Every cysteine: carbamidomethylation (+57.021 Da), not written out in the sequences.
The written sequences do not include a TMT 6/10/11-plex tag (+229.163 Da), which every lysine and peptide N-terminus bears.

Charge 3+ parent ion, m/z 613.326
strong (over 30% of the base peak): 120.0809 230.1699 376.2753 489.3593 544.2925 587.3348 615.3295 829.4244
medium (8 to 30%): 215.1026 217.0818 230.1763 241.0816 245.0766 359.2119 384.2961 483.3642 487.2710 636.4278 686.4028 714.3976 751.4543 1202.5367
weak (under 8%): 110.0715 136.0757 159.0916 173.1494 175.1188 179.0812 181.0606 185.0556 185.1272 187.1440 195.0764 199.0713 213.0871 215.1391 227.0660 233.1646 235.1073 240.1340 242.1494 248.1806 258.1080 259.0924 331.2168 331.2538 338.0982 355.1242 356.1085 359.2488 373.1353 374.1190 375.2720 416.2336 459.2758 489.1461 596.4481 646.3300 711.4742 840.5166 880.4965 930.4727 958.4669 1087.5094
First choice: EGAGAVDEEDFIK (99%)
Elemental formula: C75[13C]8H130N16[15N]2O28
Monoisotopic mass: 1836.9511 Da
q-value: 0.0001
Protein: CLIP-associating protein 1 (CLASP1, Q7Z460)
Residues: 292-304
Order taken from the database: none
Ions assigned: imm F = 120.0809 | internal-VD = 215.1026 | internal-DE-CO = 217.0818 | internal-DE-H2O = 227.0660 | cleaved tag = 230.1699 | internal-EE-H2O = 241.0816 | internal-DE = 245.0766 | internal-EE = 259.0924 | a1+ = 331.2168 | internal-DEE-H2O = 356.1085 | b1+ = 359.2119 | y1-NH3+ = 359.2488 | internal-DEE = 374.1190 | y1+ = 376.2753 | b2+ = 416.2336 | a3+ = 459.2758 | b3+ = 487.2710 | internal-DEED = 489.1461 | y2+ = 489.3593 | b4+ = 544.2925 | a5+ = 587.3348 | b5+ = 615.3295 | y3+ = 636.4278 | a6+ = 686.4028 | b6+ = 714.3976 | y4+ = 751.4543 | b7+ = 829.4244 | y5+ = 880.4965 | a8+ = 930.4727 | b8+ = 958.4669 | b9+ = 1087.5094 | b10+ = 1202.5367

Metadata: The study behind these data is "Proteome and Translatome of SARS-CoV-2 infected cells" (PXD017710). Material from Homo sapiens was analysed. The sample: run type: fraction series; material: cells; fraction: 1. Digestion enzyme: trypsin. Mass spectrometer: Q Exactive HF. Fragmentation method: HCD.